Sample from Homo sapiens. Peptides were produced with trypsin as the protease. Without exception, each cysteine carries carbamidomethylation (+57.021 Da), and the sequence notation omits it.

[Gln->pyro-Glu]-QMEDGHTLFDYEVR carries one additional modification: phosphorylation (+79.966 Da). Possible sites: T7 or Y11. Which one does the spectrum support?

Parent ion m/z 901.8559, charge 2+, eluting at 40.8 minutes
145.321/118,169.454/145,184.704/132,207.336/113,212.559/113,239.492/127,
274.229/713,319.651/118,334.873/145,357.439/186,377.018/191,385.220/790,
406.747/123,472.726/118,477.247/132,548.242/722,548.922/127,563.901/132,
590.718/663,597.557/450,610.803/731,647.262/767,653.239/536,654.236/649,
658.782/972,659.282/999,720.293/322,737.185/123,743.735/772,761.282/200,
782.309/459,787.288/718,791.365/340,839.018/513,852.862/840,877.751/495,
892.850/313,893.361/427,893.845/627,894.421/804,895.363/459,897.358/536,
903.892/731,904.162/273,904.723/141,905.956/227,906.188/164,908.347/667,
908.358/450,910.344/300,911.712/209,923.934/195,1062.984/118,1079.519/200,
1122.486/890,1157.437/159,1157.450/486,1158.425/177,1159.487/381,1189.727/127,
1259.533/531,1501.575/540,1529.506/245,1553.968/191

Y11 is the modified position, so the peptide reads [Gln->pyro-Glu]-QMEDGHTLFDY[Phospho]EVR. On the basis of b8 at 895.363, y6 at 908.358 and b10 at 1157.450, the site that fits is Y11, not T7.

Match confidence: high
Interpreted peaks: y3-H2O at 385.220 | y10^2+ at 658.782 | y10^2+ isotope at 659.282 | y5 at 761.282 | p-H3PO4^2+ at 852.862 | p-H2O^2+ at 892.850 | p-NH3^2+ at 893.361 | b8 at 895.363 | y6 at 908.358 | y8 at 1122.486 | b10 at 1157.450 | y9 at 1259.533 | b12 at 1529.506